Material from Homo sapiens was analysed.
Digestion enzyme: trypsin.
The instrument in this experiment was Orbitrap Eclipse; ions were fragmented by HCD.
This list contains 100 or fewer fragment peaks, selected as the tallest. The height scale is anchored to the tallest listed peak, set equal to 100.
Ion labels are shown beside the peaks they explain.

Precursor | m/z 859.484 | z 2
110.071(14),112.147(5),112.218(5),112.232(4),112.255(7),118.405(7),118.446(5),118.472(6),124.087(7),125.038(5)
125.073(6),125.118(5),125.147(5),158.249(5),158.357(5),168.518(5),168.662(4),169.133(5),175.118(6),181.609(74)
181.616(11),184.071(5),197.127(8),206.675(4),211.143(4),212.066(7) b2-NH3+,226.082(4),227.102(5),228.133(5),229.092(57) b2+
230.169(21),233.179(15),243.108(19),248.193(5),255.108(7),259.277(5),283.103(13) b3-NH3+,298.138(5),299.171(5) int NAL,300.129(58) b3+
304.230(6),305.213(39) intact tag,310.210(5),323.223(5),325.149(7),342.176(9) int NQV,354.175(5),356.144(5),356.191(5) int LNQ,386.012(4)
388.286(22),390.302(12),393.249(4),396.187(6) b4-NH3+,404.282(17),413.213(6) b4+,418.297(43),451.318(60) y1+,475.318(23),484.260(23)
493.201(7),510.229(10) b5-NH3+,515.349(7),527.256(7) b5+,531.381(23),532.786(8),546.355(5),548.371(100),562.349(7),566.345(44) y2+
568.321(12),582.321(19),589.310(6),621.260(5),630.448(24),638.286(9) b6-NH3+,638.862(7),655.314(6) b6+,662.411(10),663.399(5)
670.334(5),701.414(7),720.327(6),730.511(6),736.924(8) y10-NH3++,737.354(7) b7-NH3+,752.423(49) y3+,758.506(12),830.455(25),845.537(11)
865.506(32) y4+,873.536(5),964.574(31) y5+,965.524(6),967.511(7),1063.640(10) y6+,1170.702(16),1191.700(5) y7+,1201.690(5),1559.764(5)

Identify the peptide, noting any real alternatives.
{"NNALNQVVLWDK(tmtpro)": "99%"}

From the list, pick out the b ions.
b2, b3, b4, b5 and b6.